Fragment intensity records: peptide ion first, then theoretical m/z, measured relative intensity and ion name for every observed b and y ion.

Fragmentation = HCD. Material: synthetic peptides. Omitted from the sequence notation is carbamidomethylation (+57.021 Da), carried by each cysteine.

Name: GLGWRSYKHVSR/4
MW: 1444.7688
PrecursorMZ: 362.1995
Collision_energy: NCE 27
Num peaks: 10
171.1128 4 b2
175.1190 2 y1
249.6428 30 y4++
262.1510 6 y2
361.2194 18 y3
406.8879 4 y9+++
414.2136 1 b4
425.8950 100 y10+++
463.5897 2 y11+++
498.2783 12 y4

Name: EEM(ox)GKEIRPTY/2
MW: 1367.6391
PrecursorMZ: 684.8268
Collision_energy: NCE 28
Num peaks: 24
182.0812 3 y1
259.0925 15 b2
283.1288 4 y2
296.1258 2 b5++
380.1816 39 y3
406.1279 12 b3
453.7558 4 y7++
463.1493 2 b4
482.2665 9 y8++
495.2397 5 b8++
536.2827 40 y4
543.7661 2 b9++
555.7842 100 y9++
591.2443 4 b5
594.2899 22 b10++
620.3055 29 y10++
649.3668 50 y5
720.2869 9 b6
778.4094 59 y6
833.3710 5 b7
906.5043 10 y7
963.5258 32 y8
989.4720 9 b8
1110.5612 6 y9

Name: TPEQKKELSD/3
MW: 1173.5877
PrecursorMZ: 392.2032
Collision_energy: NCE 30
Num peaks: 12
134.0448 42 y1
199.1077 26 b2
221.0768 27 y2
334.1609 2 y3
424.2296 4 y7++
488.7509 10 y8++
521.2824 4 b9++
537.2773 100 y9++
591.2985 9 y5
719.3934 7 y6
847.4520 8 y7
976.4946 5 y8

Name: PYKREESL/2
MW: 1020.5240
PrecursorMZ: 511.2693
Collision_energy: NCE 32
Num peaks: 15
132.1019 14 y1
219.1339 14 y2
261.1234 12 b2
337.6847 2 b5++
381.2112 3 y6++
402.2060 21 b6++
445.7220 38 b7++
462.7429 18 y7++
545.3195 3 b4
633.3203 22 y5
674.3621 4 b5
761.4152 89 y6
803.4046 11 b6
890.4366 6 b7
924.4785 100 y7

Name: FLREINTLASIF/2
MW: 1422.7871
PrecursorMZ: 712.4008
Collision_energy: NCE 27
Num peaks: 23
166.0863 25 y1
261.1598 3 b2
279.1703 56 y2
366.2024 9 y3
387.2189 1 b6++
417.2609 7 b3
437.2395 9 y4
437.7427 40 b7++
494.2847 63 b8++
529.8033 38 b9++
546.3035 4 b4
550.3235 13 y5
573.3193 41 b10++
582.3246 1 y10++
629.8613 3 b11++
659.3875 12 b5
773.4304 16 b6
874.4781 56 b7
987.5622 44 b8
1058.5994 68 b9
1145.6313 100 b10
1163.6418 1 y10
1258.7155 10 b11

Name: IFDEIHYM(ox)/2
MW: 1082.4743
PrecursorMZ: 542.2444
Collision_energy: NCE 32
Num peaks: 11
166.0532 7 y1
261.1598 17 b2
329.1166 24 y2
376.1867 5 b3
466.1755 82 y3
485.7024 2 y7++
505.2293 4 b4
579.2595 24 y4
708.3021 20 y5
823.3291 100 y6
970.3975 77 y7

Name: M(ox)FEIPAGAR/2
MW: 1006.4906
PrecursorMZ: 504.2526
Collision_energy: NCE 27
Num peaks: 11
175.1190 2 y1
236.1373 5 y5++
295.1111 36 b2
303.1775 2 y3
374.2146 3 y4
424.1537 40 b3
471.2674 100 y5
537.2377 9 b4
584.3515 30 y6
713.3940 43 y7
860.4625 9 y8

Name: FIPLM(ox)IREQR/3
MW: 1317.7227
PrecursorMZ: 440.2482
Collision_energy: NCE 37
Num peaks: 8
175.1190 61 y1
261.1598 17 b2
303.1775 100 y2
351.2063 28 y5++
424.7240 17 y6++
432.2201 11 y3
481.2660 39 y7++
529.7924 67 y8++